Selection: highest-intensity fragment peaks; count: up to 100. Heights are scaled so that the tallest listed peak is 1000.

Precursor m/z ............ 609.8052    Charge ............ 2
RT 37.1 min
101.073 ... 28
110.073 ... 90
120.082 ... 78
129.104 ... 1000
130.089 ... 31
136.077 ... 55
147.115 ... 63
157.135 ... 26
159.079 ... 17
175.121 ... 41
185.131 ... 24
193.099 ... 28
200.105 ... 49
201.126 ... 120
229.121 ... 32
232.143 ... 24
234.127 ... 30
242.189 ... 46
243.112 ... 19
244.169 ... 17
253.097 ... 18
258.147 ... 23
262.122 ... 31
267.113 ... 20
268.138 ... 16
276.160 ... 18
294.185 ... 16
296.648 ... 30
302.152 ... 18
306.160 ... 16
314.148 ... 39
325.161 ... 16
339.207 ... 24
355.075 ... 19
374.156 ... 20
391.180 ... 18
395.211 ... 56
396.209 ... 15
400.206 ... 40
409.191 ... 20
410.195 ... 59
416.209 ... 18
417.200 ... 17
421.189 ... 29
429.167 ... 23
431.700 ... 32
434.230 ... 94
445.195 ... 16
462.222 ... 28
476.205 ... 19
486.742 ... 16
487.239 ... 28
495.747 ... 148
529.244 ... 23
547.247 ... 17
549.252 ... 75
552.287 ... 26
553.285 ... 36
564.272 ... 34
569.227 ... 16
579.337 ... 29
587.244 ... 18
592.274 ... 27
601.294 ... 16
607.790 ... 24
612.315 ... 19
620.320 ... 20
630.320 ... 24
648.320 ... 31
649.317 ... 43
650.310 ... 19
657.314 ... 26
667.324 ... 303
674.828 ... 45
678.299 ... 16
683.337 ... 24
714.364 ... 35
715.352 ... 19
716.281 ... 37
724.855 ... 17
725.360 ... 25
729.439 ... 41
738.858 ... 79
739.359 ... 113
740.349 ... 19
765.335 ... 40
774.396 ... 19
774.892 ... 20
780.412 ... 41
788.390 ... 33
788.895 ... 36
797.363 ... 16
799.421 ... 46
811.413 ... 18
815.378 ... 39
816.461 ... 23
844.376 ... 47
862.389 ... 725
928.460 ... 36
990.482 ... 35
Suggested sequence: DLKPSEDSAEK
Match confidence: firm
Modifications: none
Calculated monoisotopic mass: 1217.5776 Da
Bonds covered: 9 of 10
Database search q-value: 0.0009
From protein: Preprotein translocase subunit YajC (yajC, A0A9Q3SY76)
Protein's organism: Leuconostoc gasicomitatum
Observed mass: 1217.596 Da
Termini: one end was not made by the enzyme
Order not shown by the fragments: S8-A9
Peak identities: [(129.10, "y1-H2O"), (130.09, "y1-NH3"), (147.12, "y1"), (201.13, "a2"), (229.12, "b2"), (258.15, "y2-H2O"), (276.16, "y2"), (339.21, "b3-H2O"), (417.20, "y4-NH3"), (429.17, "internal PSED"), (431.70, "y8(2+)"), (434.23, "y4"), (486.74, "y9-H2O(2+)"), (487.24, "y9-NH3(2+)"), (495.75, "y9(2+)"), (549.25, "y5"), (552.29, "y10(2+)"), (601.29, "p-NH3(2+)"), (678.30, "y6"), (765.34, "y7"), (844.38, "y8-H2O"), (862.39, "y8"), (990.48, "y9")]

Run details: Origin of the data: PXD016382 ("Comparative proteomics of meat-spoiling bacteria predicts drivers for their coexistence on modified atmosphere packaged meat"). Sample conditions: material: bacterial cells; medium: meat simulation medium; time: exponential growth phase. Peptides were generated by digestion with trypsin. Peptides were fragmented with HCD and the spectra were recorded on Q Exactive HF-X.